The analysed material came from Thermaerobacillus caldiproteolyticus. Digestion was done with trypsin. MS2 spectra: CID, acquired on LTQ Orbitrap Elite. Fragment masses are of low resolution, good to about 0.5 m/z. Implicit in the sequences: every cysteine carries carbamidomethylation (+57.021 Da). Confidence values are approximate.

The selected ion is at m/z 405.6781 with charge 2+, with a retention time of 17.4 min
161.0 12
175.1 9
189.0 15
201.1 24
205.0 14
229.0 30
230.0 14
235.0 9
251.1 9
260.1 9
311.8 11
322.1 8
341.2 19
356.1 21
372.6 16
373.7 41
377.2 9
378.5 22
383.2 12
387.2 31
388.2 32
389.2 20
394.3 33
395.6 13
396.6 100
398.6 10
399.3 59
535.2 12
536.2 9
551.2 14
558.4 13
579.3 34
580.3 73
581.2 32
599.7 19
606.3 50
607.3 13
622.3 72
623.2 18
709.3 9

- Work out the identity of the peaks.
  551.2 y4; 622.3 y5; 311.8 y5(2+); 377.2 y6(2+); 189.0 b2; 260.1 b3; 161.0 a2; 396.6 precursor-18(2+); 623.2 y5 iso1

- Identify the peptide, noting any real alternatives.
  GMAEM[+15.9949]QK
Posterior probability: 98%
Close rivals: none